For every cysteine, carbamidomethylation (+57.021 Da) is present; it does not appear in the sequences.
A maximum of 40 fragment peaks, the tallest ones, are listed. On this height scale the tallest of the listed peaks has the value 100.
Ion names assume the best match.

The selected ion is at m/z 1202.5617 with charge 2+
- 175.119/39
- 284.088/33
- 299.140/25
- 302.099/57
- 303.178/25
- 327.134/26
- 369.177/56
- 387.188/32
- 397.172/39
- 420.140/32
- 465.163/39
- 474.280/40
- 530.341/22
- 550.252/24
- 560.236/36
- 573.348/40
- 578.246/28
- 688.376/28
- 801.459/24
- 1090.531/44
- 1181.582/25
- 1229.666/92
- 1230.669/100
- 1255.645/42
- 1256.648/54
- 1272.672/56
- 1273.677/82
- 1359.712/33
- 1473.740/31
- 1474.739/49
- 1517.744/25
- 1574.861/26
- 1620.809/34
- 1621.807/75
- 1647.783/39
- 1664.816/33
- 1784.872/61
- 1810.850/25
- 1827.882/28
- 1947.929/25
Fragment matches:
  175.12 y1
  303.18 y2
  474.28 y3
  573.35 y4
  688.38 y5
  801.46 y6
  1272.67 y10
  302.10 b3
  578.25 b5
  1255.65 y10-NH3
  284.09 b3-H2O
  397.17 b4-H2O
  560.24 b5-H2O
  550.25 a5
  1256.65 y10-NH3 iso1
  1273.68 y10 iso1
Ranked matches:
1) EGDIYYFDEPTSWLDVK(carb)QR - 90%
Modifications: carbamylation on K17; Intensity explained: 40%; Bond coverage: 9 of 18; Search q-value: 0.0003; Order not shown by the fragments: E1-D3, I4-Y5, Y6-E9, P10-W13

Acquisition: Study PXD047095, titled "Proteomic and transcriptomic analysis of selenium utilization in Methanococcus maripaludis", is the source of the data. Origin (species): Methanococcus maripaludis. Sample details: strain: JJ (DSM 2067); genome: CP026606; material: cells; medium: McSe medium. Cleaved with trypsin. Fragmentation: HCD; instrument: Q Exactive.